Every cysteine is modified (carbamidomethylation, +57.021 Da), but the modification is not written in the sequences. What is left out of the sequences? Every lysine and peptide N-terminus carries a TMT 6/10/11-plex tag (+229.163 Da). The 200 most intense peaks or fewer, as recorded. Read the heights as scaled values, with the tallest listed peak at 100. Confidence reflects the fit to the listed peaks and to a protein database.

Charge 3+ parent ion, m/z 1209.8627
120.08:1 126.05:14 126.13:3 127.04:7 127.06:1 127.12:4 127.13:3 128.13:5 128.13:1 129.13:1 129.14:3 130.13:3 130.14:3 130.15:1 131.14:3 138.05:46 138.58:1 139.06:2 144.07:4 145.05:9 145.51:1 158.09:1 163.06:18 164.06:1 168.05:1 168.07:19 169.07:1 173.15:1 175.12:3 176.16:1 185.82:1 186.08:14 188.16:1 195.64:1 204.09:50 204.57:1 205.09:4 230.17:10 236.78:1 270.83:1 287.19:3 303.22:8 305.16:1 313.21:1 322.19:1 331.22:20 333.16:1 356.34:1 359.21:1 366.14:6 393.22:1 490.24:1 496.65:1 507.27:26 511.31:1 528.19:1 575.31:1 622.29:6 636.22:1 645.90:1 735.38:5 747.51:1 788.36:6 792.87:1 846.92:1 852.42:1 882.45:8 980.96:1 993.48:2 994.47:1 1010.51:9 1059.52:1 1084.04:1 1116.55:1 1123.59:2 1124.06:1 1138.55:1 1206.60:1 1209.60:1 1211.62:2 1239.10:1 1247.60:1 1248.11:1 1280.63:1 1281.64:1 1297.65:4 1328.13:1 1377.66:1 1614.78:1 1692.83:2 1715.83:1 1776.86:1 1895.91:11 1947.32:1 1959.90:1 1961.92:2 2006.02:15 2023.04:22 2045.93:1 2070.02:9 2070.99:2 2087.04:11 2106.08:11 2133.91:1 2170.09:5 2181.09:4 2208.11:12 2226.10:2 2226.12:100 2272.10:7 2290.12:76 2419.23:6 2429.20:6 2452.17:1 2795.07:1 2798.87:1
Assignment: TPM(ox)TN(HexNAc2Hex7)SSIQFLDNAFR (0.90)
Chemical formula: C146[13C]4H240N25[15N]O74S; Mass error: +0.6 ppm; Intensity explained: 56%; Backbone bonds with an ion: 11 of 15; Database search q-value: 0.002; Residues the ladder does not order: P2-M3, T4-N5, A14-F15
Fragment assignments:
* 175.12 = y1
* 393.22 = y3
* 507.27 = y4
* 622.29 = y5
* 735.38 = y6
* 882.45 = y7
* 1010.51 = y8
* 1123.59 = y9
* 1297.65 = y11
* 331.22 = b1
* 575.31 = b3
* 993.48 = y8-NH3
* 1692.83 = y15-CH4SO
* 511.31 = b3-CH4SO
* 1895.91 = b15-NH3
* 303.22 = a1
* 138.05 = oxonium HexNAc fragment
* 144.07 = oxonium HexNAc fragment
* 168.07 = oxonium HexNAc-2H2O
* 186.08 = oxonium HexNAc-H2O
* 204.09 = oxonium HexNAc
* 366.14 = oxonium HexHexNAc
* 2087.04 = Y0
* 2290.12 = Y1
* 333.16 = int(NAF)
* 230.17 = cleaved tag
* 126.13 = reporter ion
* 127.12 = reporter ion
* 127.13 = reporter ion
* 128.13 = reporter ion
* 128.13 = reporter ion
* 129.13 = reporter ion
* 129.14 = reporter ion
* 130.13 = reporter ion
* 130.14 = reporter ion
* 130.15 = reporter ion
* 131.14 = reporter ion
* 139.06 = oxonium HexNAc fragment isotope
* 169.07 = oxonium HexNAc-2H2O isotope
* 205.09 = oxonium HexNAc isotope

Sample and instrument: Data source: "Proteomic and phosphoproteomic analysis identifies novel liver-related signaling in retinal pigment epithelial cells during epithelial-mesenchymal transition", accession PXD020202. The sample is from Homo sapiens. Sample details: strain: hiPSC-derived retinal pigment epithelium (from IMR-90 fibroblast iPSCs); material: cells. Protease: trypsin. The instrument used was Q Exactive. The peak lists were processed by MaxQuant, which moves fragments of known charge to their 1+ m/z.